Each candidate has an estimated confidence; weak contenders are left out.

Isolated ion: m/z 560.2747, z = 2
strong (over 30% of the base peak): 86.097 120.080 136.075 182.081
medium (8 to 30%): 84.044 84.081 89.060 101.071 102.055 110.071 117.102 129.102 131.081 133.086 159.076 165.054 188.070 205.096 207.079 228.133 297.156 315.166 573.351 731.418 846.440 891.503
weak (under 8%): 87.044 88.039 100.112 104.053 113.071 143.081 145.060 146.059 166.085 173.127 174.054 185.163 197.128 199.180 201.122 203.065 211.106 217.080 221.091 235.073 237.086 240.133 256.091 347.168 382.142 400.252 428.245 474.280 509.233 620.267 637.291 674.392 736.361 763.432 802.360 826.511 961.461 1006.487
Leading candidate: ASDDGTVRIW
Match confidence: medium, 80%
Alternatives: nothing close
Precursor neutral mass: 1118.535 Da
Peak labels: imm(L/I) 86.097; imm(D) 88.039; a2 131.081; b2 159.076; y1 205.096; b3-H2O 256.091; y3 474.280; y4 573.351; y5 674.392; y6 731.418; b8 802.360; y7 846.440; y8 961.461

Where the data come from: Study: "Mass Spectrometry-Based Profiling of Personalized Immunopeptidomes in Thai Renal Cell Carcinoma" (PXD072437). The sample originates from Homo sapiens. Experimental condition: material: kidney tumour tissue; clinical group: renal cell carcinoma; extract: HLA class I immunopeptides (W6/32 immunoprecipitation); fraction: 3. No digest: the peptides were measured without adding a protease. Spectrometer: Q Exactive HF.